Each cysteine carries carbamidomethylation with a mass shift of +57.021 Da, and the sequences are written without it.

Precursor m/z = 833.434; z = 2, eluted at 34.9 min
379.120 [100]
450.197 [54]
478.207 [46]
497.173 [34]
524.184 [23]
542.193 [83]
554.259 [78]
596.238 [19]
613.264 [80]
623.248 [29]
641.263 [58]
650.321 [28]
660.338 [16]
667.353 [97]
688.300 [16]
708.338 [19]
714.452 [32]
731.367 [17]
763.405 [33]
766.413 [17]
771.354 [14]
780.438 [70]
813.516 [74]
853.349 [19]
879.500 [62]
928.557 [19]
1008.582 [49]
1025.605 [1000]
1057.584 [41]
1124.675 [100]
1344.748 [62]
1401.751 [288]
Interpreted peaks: 714.452 -> y6; 813.516 -> y7 +V; 928.557 -> y8 +D; 1025.605 -> y9 +P; 1124.675 -> y10 +V; 1344.748 -> y12 +GM[Dioxidation]; 1401.751 -> y13 +G; 542.193 -> b5; 641.263 -> b6 +V; 853.349 -> b8 +PD; 1008.582 -> y9-NH3; 524.184 -> b5-H2O; 623.248 -> b6-H2O; 554.259 -> int(PDVNQ)
Possible sequences: {"YTGGM[Dioxidation]VPDVNQIIVK": "tentative, 40%"}

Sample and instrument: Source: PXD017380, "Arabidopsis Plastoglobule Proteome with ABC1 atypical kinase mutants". The sample was obtained from Arabidopsis thaliana. Experimental condition: strain: Col-0; time: 2.5 weeks growth; medium: soil, 16 hour photoperiod. Enzyme: trypsin. Instrument for these spectra: Q Exactive.